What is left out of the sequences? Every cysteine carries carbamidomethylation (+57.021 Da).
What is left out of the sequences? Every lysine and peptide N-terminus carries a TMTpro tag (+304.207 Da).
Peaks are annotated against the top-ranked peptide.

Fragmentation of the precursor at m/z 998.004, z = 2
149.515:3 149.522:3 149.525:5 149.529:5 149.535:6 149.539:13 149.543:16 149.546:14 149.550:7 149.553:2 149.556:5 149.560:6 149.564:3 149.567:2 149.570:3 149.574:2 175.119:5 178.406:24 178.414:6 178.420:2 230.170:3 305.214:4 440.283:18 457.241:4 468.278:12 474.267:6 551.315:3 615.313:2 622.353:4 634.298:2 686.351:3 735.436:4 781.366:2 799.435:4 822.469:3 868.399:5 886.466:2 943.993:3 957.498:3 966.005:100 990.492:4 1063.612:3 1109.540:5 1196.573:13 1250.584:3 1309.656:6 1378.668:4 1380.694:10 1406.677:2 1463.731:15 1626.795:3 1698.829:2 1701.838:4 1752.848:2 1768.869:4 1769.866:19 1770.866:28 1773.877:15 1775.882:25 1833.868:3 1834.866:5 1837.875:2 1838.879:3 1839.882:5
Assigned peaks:
- y1+, 175.119
- y4+, 474.267
- y5+, 634.298
- y6+, 781.366
- y7+, 868.399
- y9+, 1109.540
- y10+, 1196.573
- y11+, 1309.656
- y12+, 1380.694
- b1+, 468.278
- b2+, 615.313
- b3+, 686.351
- b4+, 799.435
- b5+, 886.466
- y4-NH3+, 457.241
- y13-CH4SO+, 1463.731
- b2-CH4SO+, 551.315
- b3-CH4SO+, 622.353
- b4-CH4SO+, 735.436
- b5-CH4SO+, 822.469
- b7-CH4SO+, 1063.612
- b12-H2O+, 1701.838
- a1+, 440.283
- precursor-CH4SO++, 966.005
- whole tag, 305.214
Proposed peptides:
1. YM[Oxidation]ALSLQSFCPTTR: 0.99
Molecular formula: C81[13C]7H140N20[15N]2O26S2 | Theoretical neutral mass: 1993.9926 Da | Bond coverage: 10 of 13 | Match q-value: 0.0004 | Taxon: Homo sapiens | Precursor neutral mass: 1993.993 Da | Order not shown by the fragments: L6-Q7, P11-T13

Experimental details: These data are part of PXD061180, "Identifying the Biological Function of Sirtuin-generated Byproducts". Sample source (organism): Homo sapiens. Recorded for this sample: strain: HCT116; material: cell lysate; extract: soluble fraction after 48-58 °C heat gradient; multiplexed treatments: water control, O-acetyl-ADP-ribose, ADP-ribose, nicotinamide, NAD, AMP (1 mM each). Proteins were proteolysed with trypsin. Precursors were fragmented using HCD; instrument: Orbitrap Fusion Lumos.